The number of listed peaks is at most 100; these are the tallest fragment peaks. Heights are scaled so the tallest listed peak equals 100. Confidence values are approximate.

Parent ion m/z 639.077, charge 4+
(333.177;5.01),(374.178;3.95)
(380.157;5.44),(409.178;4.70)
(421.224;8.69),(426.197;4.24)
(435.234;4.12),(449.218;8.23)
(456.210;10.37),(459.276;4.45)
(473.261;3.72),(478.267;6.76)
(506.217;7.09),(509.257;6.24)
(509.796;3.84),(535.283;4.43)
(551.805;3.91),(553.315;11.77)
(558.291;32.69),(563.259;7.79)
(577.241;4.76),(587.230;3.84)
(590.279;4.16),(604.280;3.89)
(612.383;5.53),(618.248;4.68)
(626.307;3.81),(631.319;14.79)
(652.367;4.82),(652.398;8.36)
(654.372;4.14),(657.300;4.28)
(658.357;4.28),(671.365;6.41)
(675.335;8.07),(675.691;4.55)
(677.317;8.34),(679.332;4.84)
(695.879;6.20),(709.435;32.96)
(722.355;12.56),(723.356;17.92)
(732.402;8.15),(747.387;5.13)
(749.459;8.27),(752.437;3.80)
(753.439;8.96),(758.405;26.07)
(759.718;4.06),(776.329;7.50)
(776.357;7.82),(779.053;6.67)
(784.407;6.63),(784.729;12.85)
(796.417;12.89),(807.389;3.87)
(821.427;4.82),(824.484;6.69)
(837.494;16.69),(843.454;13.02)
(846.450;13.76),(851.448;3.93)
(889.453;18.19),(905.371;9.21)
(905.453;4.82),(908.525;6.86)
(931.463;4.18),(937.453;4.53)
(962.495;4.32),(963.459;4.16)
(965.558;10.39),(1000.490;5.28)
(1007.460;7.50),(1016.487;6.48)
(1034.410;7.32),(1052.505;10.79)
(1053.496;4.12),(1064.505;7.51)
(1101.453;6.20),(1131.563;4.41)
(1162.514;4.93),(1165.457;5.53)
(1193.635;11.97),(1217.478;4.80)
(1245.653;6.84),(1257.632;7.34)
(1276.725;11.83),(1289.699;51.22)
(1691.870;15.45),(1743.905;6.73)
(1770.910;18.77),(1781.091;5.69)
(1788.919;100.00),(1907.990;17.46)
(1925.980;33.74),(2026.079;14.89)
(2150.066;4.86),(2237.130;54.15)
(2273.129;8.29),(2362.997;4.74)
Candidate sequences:
  TTNPDVHPTEATPSSTFTGIRPAR - 99%
Mods: none
Molecular formula: C109H173N33O38
Share of listed intensity explained: 38%
From protein: Oxidation resistance protein 1 (OXR1, Q8N573)
Organism: Homo sapiens
Order taken from the database: P4-D5, E10-A11, P13-S14, F17-G19, I20-R24
Ion assignments:
y17	1788.92
y21	2237.13
y12	1289.70
y18	1925.98
y17-H2O	1770.91
y18-H2O	1907.99
y16	1691.87
y16++	846.45
y10++	553.32
y7-NH3	753.44
y6-NH3	652.40
int(PDVH)	449.22
y22+++	784.41
y13++	695.88
y5	612.38
y19+++	675.69
y8++	459.28
int(NPDV)	426.20
b9	963.46
int(VHPT)	435.23
b7-H2O++	374.18
y9++	509.80

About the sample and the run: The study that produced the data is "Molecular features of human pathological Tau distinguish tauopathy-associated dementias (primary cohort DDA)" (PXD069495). Species: Homo sapiens. Sample details: material: cerebral cortex; clinical group: chronic traumatic encephalopathy; extract: sarkosyl-insoluble fraction. Digestion was done with trypsin. Instrument for these spectra: timsTOF Pro.